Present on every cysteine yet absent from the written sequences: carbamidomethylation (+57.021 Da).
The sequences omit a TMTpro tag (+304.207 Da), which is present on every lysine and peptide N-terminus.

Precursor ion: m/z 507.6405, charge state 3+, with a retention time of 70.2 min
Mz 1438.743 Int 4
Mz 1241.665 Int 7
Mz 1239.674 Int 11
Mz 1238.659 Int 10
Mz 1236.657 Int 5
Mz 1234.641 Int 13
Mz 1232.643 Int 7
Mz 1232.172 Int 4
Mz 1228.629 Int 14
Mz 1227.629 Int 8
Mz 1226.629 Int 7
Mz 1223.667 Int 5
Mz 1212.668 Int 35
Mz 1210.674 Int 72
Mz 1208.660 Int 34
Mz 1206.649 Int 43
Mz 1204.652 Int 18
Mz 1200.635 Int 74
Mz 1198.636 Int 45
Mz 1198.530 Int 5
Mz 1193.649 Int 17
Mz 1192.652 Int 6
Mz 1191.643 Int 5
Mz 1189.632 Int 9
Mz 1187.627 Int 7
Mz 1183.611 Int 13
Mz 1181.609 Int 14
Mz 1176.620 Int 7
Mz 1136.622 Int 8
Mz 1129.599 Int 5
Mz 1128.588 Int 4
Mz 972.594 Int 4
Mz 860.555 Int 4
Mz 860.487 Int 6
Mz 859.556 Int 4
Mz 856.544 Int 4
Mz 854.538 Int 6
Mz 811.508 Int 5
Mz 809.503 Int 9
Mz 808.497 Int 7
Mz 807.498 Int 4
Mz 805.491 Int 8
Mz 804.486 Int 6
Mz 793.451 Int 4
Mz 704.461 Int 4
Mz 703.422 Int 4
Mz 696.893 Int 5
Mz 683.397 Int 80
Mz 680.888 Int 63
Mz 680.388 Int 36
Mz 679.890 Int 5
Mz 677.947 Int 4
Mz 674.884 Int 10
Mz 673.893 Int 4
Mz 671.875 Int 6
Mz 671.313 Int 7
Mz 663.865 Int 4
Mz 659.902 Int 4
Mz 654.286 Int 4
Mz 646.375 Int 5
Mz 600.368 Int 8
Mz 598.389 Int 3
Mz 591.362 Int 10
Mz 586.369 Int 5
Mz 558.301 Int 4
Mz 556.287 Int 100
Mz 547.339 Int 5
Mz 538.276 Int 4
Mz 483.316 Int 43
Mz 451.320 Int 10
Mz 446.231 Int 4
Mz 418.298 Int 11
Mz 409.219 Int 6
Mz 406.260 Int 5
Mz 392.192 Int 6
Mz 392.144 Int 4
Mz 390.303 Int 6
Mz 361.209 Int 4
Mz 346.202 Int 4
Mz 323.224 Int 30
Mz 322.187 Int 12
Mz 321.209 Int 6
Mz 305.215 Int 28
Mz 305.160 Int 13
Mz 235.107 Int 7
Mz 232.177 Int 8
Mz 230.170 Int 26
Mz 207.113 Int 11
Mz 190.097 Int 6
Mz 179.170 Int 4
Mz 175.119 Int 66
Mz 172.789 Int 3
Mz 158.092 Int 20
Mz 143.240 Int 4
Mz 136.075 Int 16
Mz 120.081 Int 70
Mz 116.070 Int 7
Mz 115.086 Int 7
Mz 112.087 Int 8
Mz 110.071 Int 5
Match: LKDFSFR
Confidence in the match: confident, 99%
Bonds covered: 6 of 6
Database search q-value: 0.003
Protein match: Lysosomal acid phosphatase (ACP2, P11117)
Residues: 235-241
Organism: Homo sapiens
Measured neutral mass: 1519.900 Da
Order not fixed by the main ion series: none
Marked peaks:
Imm-R-NH3: 112.09
Imm-F: 120.08
y1-NH3: 158.09
y1: 175.12
y2-NH3: 305.16
intact tag: 305.22
y2: 322.19
a1: 390.30
y3-NH3: 392.19
y3: 409.22
b1: 418.30
b3 2+: 483.32
y4-H2O: 538.28
y4: 556.29
b5-H2O 2+: 591.36
b5 2+: 600.37
y5-NH3: 654.29
y5: 671.31

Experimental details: The origin of the sample is Homo sapiens. The proteins underwent trypsin digestion. Spectra were acquired by HCD fragmentation; the instrument was Orbitrap Exploris 480.